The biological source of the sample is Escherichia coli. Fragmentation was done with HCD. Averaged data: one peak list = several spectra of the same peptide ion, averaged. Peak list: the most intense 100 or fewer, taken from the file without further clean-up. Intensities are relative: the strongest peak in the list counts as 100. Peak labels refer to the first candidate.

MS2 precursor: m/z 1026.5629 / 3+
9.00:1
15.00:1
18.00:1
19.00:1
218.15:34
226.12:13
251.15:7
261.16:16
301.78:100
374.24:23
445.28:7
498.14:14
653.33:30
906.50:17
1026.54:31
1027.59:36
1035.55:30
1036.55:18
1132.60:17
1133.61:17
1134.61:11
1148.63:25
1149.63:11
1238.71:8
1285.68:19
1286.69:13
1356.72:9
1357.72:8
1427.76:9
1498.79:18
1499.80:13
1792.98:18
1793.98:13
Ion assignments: 218.15 is y2 | 1035.55 is y11 | 1148.63 is y12 | 374.24 is y4 | 1285.68 is y13 | 1498.79 is y16 | 1036.55 is y11+i | 1792.98 is b18 | 906.50 is y10 | 1286.69 is y13+i | 1499.80 is y16+i | 1793.98 is b18+i | 1149.63 is y12+i | 1356.72 is y14 | 1427.76 is y15 | 1238.71 is b12 | 1357.72 is y14+i | 445.28 is y5 | 251.15 is int HL
Peptide call: TVSLTRPEAALVNNLAAAHLEGFGSLAGVAK - 90%
Chemical formula: C136H225N39O42
Explained intensity: 51%
Protein: UDP-N-acetylmuramoyl-tripeptide--D-alanyl-D-alanine ligase (murF, P11880)
Residues the ladder does not order: T1-V12, N13-L15, G22-L26, G28-V29, A30-K31